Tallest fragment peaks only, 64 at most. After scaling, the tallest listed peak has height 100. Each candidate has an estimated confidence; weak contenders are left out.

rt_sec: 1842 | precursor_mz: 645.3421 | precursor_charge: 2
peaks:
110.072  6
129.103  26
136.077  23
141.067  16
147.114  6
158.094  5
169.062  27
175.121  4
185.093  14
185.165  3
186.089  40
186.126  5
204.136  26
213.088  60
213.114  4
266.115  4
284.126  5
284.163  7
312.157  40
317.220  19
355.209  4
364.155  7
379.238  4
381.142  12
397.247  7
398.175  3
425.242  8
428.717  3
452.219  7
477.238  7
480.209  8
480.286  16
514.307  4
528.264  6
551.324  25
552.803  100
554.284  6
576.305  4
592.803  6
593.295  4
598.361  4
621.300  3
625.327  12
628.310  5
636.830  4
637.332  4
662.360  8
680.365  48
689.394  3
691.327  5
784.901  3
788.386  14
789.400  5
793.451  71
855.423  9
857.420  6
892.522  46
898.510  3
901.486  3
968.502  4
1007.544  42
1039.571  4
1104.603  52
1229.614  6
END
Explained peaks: y1 (147.114) | y2 (204.136) | y3 (317.220) | y4 (480.286) | y5 (551.324) | y6 (680.365) | y7 (793.451) | y8 (892.522) | y9 (1007.544) | y10 (1104.603) | y10²⁺ (552.803) | b2 (186.089) | b4 (398.175) | y1-H2O (129.103) | y2-H2O (186.126) | y6-H2O (662.360) | b2-NH3 (169.062) | b3-NH3 (266.115) | b4-NH3 (381.142) | b5-NH3 (480.209) | b6-NH3 (593.295) | a2 (158.094) | parent-NH3²⁺ (636.830) | int PD-CO (185.093) | int PD (213.088) | int PDV (312.157) | int EAY (364.155) | int PDVI (425.242) | int IEAY (477.238) | int PDVIE (554.284) | int PDVIEA (625.327) | immonium Y (136.077) | parent-NH3²⁺ M+1 (637.332)
What it could be:
  ANPDVIEAYLGK (99%)
PTMs: none; Intensity explained: 82%; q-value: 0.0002; From protein: ABC transporter ATP-binding protein (C3Y92_10785, A0A4P6HNQ6)

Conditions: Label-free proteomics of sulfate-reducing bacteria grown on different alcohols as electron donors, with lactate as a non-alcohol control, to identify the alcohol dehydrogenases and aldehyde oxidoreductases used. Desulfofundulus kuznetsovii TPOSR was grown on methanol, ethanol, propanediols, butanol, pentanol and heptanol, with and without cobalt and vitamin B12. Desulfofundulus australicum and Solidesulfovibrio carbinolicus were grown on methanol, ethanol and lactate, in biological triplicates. Experimental condition: material: cells; genotype: wild type; treatment: electron donor: ethanol; dose: 20 mM; medium: sulfate basal medium with cobalt and vitamin B12; time: mid-exponential phase. The enzyme used for digestion was trypsin. MS2 spectra: HCD, acquired on Orbitrap Exploris 480.